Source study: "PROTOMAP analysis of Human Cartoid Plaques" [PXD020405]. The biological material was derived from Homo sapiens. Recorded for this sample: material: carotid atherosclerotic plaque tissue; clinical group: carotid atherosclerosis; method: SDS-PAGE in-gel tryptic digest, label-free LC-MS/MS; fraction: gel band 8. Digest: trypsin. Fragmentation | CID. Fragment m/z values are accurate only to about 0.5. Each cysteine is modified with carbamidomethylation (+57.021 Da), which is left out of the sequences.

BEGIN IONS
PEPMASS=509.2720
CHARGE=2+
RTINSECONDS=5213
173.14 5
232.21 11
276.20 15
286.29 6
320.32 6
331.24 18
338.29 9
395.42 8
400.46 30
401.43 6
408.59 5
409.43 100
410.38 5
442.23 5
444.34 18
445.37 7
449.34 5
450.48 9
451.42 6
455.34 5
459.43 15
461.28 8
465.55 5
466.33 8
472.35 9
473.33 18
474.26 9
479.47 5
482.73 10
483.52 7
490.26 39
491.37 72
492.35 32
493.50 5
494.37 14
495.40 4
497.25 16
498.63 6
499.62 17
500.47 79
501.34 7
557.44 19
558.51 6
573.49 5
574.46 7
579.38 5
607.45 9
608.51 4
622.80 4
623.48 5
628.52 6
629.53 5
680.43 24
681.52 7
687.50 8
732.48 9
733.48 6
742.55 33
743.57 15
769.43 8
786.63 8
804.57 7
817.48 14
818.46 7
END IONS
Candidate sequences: unknown
Observed mass: 1016.529 Da